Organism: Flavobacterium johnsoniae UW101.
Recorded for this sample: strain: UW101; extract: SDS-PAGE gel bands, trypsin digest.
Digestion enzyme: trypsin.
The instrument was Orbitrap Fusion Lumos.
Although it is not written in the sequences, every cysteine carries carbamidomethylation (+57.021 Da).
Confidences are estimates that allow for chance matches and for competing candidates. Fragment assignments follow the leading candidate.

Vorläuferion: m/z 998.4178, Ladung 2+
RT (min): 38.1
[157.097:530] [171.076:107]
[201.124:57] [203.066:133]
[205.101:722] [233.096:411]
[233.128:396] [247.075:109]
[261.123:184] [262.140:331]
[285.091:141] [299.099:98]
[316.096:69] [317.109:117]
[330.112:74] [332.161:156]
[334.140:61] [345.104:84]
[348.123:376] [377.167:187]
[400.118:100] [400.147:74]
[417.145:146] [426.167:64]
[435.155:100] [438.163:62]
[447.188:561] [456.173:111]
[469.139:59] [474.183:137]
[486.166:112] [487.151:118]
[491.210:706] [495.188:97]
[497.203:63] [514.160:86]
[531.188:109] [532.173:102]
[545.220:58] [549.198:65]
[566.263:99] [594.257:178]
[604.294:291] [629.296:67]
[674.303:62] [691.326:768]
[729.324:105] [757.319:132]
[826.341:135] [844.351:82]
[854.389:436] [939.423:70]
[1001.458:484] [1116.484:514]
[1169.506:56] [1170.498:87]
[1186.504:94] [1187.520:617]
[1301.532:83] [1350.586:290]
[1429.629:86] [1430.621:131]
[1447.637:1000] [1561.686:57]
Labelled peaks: 1447.64 y12 | 691.33 y6 | 205.10 a2 | 491.21 y4 | 1187.52 y10 | 447.19 int(PYAD) | 1116.48 y9 | 1001.46 y8 | 854.39 y7 | 233.10 b2 | 233.13 int(PY-CO) | 348.12 b3 | 262.14 y2 | 604.29 y5 | 1350.59 y11 | 377.17 y3 | 261.12 int(PY) | 594.26 int(PYADF) | 332.16 int(PYA) | 417.15 b4-H2O | 474.18 y4-NH3 | 203.07 int(DS) | 757.32 int(PYADFY) | 1430.62 y12-NH3 | 317.11 int(DSN) | 531.19 b5-H2O | 247.08 int(MD) | 532.17 b5-NH3 | 435.16 b4 | 299.10 int(DSN-H2O) | 1170.50 y10-NH3 | 1429.63 y12-H2O | 345.10 int(NDD) | 330.11 b3-H2O | 549.20 b5 | 426.17 int(DFY) | 497.20 int(YADF) | 674.30 y6-NH3 | 334.14 int(ADF) | 201.12 int(SI) | 1561.69 y13 | 1169.51 y10-H2O
Top hit: TMDSNPYADFYSINDDK
Reliability: 0.99
Close rivals: nothing close
Elemental formula: C86H122N20O33S | Precursor mass error: +0.3 ppm | Intensity explained: 81% | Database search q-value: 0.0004 | Source protein: T9SS type A sorting domain-containing protein (Fjoh_3108, A5FF99) | Species: Flavobacterium johnsoniae | Specificity: one end was not made by the enzyme | Order not shown by the fragments: T1-M2, D16-K17